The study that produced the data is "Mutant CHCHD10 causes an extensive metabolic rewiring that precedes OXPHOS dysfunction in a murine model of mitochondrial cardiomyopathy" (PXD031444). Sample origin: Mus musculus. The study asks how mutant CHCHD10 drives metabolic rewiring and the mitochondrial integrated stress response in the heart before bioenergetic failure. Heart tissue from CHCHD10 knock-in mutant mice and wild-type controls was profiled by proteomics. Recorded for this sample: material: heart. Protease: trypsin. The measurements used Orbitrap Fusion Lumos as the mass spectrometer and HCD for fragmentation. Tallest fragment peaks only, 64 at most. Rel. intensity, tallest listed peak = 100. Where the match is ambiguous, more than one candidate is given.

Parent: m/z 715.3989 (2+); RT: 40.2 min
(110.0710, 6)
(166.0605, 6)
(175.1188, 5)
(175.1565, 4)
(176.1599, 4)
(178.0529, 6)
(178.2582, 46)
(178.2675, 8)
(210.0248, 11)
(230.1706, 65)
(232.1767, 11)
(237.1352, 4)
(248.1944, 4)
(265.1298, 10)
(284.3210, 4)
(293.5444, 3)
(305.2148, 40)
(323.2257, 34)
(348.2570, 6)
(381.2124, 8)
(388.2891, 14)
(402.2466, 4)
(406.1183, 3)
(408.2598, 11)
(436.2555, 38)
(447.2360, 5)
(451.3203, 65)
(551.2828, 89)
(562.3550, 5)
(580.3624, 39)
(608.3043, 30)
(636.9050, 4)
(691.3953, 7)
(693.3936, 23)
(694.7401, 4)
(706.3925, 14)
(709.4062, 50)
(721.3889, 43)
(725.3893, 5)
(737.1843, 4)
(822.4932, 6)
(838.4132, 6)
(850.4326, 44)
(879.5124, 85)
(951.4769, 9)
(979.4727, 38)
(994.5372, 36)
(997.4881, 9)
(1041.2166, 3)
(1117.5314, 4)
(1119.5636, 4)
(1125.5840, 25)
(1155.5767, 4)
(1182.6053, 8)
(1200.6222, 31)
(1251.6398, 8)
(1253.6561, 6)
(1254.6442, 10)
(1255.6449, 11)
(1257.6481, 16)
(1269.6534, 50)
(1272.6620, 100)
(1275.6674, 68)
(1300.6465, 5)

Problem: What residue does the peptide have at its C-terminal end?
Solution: K, lysine.

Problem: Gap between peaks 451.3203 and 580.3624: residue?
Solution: gap=129.0421; residue=glutamate (E); residue mass=129.0426

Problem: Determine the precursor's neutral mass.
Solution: Taking the proton mass 1.00728 off the m/z and then multiplying by 2 gives 1428.783 Da.

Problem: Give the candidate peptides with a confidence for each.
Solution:
* (tmtpro)-MDGIEEK(tmtpro) - 0.99

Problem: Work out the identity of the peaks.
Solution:
451.3203	y1
580.3624	y2
709.4062	y3
822.4932	y4
879.5124	y5
994.5372	y6
436.2555	b1
551.2828	b2
608.3043	b3
721.3889	b4
850.4326	b5
979.4727	b6
562.3550	y2-H2O
691.3953	y3-H2O
408.2598	a1
693.3936	a4
951.4769	a6
706.3925	parent-H2O^2
305.2148	cleaved tag

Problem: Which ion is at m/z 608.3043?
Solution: The peak at m/z 608.3043 belongs to b3, i.e. the first 3 residues (MDG), charge 1+.

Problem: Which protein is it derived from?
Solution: FAS-associated death domain protein (Fadd, Q61160), residues 126 to 132.

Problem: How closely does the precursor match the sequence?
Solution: Taking 715.3963 as the calculated m/z, the error equals +3.7 ppm.